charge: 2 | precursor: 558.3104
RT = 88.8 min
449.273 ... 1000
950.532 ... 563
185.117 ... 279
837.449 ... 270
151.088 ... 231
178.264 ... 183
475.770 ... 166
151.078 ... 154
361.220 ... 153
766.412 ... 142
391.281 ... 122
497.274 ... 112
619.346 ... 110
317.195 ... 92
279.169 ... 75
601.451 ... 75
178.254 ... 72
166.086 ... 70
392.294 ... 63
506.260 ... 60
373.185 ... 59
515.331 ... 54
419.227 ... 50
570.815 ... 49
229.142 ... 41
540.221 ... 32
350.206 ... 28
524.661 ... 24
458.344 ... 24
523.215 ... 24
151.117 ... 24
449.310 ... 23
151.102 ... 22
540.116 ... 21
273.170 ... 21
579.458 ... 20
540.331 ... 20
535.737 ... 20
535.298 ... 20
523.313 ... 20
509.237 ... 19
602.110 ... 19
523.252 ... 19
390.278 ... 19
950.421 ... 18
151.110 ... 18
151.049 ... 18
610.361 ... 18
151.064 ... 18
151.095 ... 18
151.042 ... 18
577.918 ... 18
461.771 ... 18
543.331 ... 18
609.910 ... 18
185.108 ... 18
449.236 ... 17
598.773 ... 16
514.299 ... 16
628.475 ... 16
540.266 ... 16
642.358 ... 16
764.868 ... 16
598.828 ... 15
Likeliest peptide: KYDVLFALF (confident)
PTMs: none
Elemental formula: C57H82N10O13
Matched intensity: 33%
Cleavages seen: 5 of 8
Source protein: Retinoblastoma-associated protein (RB1, P06400)
Residues: 154-162
Species: Homo sapiens
Measured neutral mass: 1114.606 Da
Ions assigned: y1 at 166.086; y2 at 279.169; y3 at 350.206; b7++ at 419.227; b8++ at 475.770; y4 at 497.274; b4 at 506.260; y5 at 610.361; b5 at 619.346; b6 at 766.412; b7 at 837.449; b8 at 950.532

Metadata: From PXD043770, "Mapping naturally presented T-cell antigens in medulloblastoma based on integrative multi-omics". Source species: Homo sapiens. Sample conditions: material: brain tumor tissue; clinical group: medulloblastoma; extract: HLA class I immunoprecipitation (W6/32). These peptides were analyzed without prior protease digestion. Instrument: Orbitrap Fusion Lumos; fragmentation: CID.